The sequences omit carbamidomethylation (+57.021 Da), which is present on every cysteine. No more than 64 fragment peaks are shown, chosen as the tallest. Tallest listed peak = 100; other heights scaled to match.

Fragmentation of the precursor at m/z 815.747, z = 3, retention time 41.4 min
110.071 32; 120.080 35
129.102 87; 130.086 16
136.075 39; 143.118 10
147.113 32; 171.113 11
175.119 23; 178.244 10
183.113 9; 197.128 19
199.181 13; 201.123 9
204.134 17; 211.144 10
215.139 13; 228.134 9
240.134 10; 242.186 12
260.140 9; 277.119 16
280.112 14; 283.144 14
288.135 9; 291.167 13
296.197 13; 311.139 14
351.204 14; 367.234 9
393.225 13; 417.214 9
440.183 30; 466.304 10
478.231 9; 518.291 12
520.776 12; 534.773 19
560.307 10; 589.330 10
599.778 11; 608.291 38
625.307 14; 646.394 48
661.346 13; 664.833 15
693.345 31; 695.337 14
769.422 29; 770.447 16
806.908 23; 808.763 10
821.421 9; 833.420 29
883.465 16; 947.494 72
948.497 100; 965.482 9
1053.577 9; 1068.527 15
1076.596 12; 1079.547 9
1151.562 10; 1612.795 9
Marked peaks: no ion series assigned
Sequences that fit: none found
Precursor neutral mass: 2444.219 Da

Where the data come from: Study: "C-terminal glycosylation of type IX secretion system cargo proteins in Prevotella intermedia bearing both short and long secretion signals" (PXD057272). Taxonomy: Prevotella intermedia ATCC 25611 = DSM 20706. The digest was prepared with trypsin. Analysis was carried out on Orbitrap Fusion Lumos.